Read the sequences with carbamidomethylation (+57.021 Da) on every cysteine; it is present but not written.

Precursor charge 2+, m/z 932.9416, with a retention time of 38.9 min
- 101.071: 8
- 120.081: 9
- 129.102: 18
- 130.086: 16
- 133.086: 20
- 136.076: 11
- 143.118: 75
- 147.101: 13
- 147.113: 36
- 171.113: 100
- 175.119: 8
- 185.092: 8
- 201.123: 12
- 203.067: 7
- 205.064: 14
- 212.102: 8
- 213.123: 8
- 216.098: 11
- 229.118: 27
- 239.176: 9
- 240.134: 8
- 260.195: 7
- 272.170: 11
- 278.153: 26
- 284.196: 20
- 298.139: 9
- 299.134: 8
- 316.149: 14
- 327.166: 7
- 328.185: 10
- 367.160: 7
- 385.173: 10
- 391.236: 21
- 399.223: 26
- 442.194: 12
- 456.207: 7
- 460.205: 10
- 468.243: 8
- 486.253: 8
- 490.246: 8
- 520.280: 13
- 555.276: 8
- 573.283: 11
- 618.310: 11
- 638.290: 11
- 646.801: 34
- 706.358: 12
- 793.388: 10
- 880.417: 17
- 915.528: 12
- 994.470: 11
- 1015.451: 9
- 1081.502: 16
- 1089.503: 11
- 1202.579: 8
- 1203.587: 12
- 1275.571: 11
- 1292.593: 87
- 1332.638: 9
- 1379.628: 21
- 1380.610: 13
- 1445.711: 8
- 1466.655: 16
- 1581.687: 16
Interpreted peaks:
129.102	y_1-H2O
130.086	y_1-NH3
143.118	a_2
147.113	y_1
171.113	b_2
185.092	internal-SP
201.123	internal-LD-CO
203.067	internal-DS
212.102	internal-PN
229.118	internal-LD
278.153	y_2
284.196	b_3
298.139	internal-LDS-H2O
299.134	internal-SPN
316.149	internal-LDS
328.185	internal-VLD
391.236	y_3
399.223	b_4
468.243	b_5-H2O
486.253	b_5
520.280	y_4
555.276	b_6-H2O
573.283	b_6
638.290	y_11-NH3^2+
646.801	y_11^2+
706.358	y_5
793.388	y_6
880.417	y_7
994.470	y_8
1081.502	y_9
1275.571	y_11-NH3
1292.593	y_11
1379.628	y_12
1466.655	y_13
1581.687	y_14
Call: AVLDSSPNSNSSWELMK - 99%
Elemental formula: C79H125N21O29S
Theoretical neutral mass: 1863.8673 Da
Bonds covered: 14 of 16
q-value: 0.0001
Precursor neutral mass: 1863.869 Da
Order not shown by the fragments: A1-V2, P7-N8

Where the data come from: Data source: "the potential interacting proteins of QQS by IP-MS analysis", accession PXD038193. Sample species: Arabidopsis thaliana. The protein sample was treated with trypsin for digestion. Peptides were fragmented with HCD and the spectra were recorded on LTQ.